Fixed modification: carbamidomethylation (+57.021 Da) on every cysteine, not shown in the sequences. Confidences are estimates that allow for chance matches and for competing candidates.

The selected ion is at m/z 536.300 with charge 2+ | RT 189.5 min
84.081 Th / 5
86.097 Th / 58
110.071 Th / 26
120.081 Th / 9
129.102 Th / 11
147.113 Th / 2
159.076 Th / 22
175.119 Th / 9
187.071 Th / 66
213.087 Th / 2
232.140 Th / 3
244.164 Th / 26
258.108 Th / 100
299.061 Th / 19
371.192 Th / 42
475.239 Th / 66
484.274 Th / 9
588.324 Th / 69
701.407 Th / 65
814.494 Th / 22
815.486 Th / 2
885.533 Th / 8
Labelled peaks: 175.12 = y1 | 232.14 = y2 | 475.24 = y4 | 588.32 = y5 | 701.41 = y6 | 814.49 = y7 | 885.53 = y8 | 187.07 = b2 | 258.11 = b3 | 371.19 = b4 | 484.27 = b5 | 159.08 = a2 | 86.10 = imm(L/I)
Potential peptides:
* DAALLLGWGR: confident, 99%
Modified residues: none | Formula: C49H78N14O13 | Intensity explained: 84% | Taxon: Pseudomonas putida | Precursor neutral mass: 1070.585 Da

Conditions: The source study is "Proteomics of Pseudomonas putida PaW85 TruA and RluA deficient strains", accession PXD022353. Sampled organism(s): Pseudomonas putida KT2440. The sample: strain: PaW85 (KT2440 isogenic); material: whole cells; genotype: truA deletion; medium: M9 glucose + casamino acids; time: mid-log phase. Digestion of the proteins employed trypsin. MS instrument: LTQ Orbitrap XL.